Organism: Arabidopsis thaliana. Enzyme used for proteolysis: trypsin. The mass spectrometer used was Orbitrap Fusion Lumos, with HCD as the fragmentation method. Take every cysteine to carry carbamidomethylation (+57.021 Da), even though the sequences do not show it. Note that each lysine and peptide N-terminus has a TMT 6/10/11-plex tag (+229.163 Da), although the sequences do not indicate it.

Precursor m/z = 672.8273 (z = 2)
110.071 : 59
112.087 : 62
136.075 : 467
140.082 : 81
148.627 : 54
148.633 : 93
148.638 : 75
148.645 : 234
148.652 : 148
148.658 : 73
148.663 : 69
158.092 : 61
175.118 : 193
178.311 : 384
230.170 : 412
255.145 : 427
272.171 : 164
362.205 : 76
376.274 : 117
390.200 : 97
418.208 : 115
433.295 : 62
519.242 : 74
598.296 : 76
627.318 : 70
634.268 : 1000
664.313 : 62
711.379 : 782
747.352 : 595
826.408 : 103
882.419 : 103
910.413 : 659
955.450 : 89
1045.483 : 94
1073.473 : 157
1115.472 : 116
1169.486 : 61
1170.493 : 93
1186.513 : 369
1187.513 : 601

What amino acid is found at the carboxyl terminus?
R, that is, arginine.

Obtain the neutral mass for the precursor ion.
1343.640 Da, where the mass equals 2 times (m/z − 1.00728).

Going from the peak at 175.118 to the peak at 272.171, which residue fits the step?
The spacing of 97.053 matches proline (P), whose residue mass is 97.053.

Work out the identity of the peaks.
y1 +R	175.118
y2 +P	272.171
y4 +YY	598.296
y5 +I	711.379
y6 +D	826.408
y7 +E	955.450
b1 +C	390.200
b2 +E	519.242
b3 +D	634.268
b4 +I	747.352
b5 +Y	910.413
b6 +Y	1073.473
y1-17	158.092
y2-17	255.145
y3-17	418.208
a1	362.205
a5	882.419
a6	1045.483
precursor-17^2	664.313
immonium R-17	112.087
immonium Y	136.075
cleaved tag	230.170

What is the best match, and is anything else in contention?
CEDIYYPR (0.99)

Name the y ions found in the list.
y1, y2, y4, y5, y6 and y7.

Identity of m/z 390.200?
m/z 390.200 is due to b1, that is, the first residue (C), charge 1+.

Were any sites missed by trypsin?
No.

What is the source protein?
Putative casein kinase II subunit beta-4 (CKB4, O80507), residues 227 to 234 (not unique: other genes encoding it, 6).